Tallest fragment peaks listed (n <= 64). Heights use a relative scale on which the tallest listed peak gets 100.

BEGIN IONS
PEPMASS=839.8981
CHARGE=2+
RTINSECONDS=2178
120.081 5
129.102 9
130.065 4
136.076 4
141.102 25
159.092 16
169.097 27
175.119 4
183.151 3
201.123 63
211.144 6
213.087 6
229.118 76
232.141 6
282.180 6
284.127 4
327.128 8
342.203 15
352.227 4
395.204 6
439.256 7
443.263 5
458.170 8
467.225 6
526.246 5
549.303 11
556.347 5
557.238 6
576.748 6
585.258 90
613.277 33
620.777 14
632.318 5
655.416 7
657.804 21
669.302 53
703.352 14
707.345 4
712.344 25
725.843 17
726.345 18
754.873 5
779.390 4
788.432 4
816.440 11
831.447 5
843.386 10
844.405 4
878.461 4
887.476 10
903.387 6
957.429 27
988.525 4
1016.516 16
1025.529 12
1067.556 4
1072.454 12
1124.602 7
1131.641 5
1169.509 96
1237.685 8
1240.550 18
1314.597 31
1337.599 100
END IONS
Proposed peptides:
  DILPAPDNMVSMYGR	strong, 90%
Modifications: none | Precursor error: -2.3 ppm | Share of listed intensity explained: 75% | Bonds covered: 13 of 14 | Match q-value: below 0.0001 | From protein: TonB-dependent receptor plug (Celly_2352, F0RGW7) | Location: 562-576
Marked peaks:
  136.076 imm Y
  141.102 int PA-CO
  169.097 int PA
  175.119 y1
  183.151 int LP-CO
  201.123 a2
  211.144 int LP
  213.087 int PD
  229.118 b2
  232.141 y2
  282.180 int LPA
  327.128 int PDN
  342.203 b3
  395.204 y3
  439.256 b4
  458.170 int PDNM
  526.246 y4
  557.238 int PDNMV
  576.748 y10-NH3 2+
  585.258 y10 2+
  613.277 y5
  620.777 y11 2+
  669.302 y12 2+
  712.344 y6
  725.843 y13 2+
  726.345 y13 2+ isotope
  843.386 y7
  957.429 y8
  1072.454 y9
  1169.509 y10
  1240.550 y11
  1337.599 y12
Looks chimeric with: KGSAVLVFVTEPFSAK (2+), giving b5 443.263, y5 549.303, b6 556.347, b7 655.416, y7 779.390, y8 878.461, y9 1025.529, y10 1124.602, b11 1131.641, y11 1237.685

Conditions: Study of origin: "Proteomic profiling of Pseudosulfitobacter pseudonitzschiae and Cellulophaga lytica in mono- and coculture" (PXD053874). Species in the dataset: Cellulophaga lytica and Pseudosulfitobacter pseudonitzschiae. Recorded for this sample: material: cells from agar colonies; medium: RMAR agar (1.2% agar). Digest: trypsin. Precursors were fragmented using HCD; instrument: Orbitrap Exploris 480.